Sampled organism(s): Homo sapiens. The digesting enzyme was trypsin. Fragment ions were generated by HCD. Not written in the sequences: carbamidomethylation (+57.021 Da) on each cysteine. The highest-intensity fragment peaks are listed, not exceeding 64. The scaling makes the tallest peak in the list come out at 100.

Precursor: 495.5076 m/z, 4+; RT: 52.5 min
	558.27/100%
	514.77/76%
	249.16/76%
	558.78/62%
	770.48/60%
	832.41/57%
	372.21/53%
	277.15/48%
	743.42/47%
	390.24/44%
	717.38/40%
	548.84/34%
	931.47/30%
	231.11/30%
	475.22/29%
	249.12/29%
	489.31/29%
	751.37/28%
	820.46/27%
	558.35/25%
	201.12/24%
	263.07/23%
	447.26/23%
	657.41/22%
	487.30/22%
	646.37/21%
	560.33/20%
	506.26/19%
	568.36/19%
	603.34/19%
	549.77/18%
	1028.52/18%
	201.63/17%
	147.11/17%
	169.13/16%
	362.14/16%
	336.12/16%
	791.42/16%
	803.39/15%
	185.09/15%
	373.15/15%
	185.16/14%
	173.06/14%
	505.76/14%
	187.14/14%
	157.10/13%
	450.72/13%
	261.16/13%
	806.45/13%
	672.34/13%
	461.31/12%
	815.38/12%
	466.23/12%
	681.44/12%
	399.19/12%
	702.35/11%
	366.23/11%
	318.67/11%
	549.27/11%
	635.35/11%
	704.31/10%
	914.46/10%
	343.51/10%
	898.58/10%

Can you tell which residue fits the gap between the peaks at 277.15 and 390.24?
The distance between the peaks is 113.09, which fits the residue mass of leucine or isoleucine (L/I), 113.08.

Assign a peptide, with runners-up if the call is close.
1. YILVM[+15.9949]DISPVDNHRYK: 0.99

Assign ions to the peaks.
147.11 y1 | 249.16 a2 | 277.15 b2 | 343.51 y8^3 | 362.14 VM[+15.9949]D internal | 390.24 b3 | 399.19 SPVD internal | 461.31 a4 | 475.22 LVM[+15.9949]D internal | 489.31 b4 | 505.76 y8-18^2 | 514.77 y8^2 | 549.27 y9-18^2 | 549.77 y9-17^2 | 603.34 y4 | 672.34 y11^2 | 717.38 y5 | 751.37 b6 | 815.38 y6-17 | 832.41 y6 | 914.46 y7-17 | 931.47 y7 | 1028.52 y8
Probable second peptide in the scan: LARGGILTSTGFYK, 3+, precursor 495.28. Ions: 568.36 b6 | 681.44 b7 | 702.35 y6 | 803.39 y7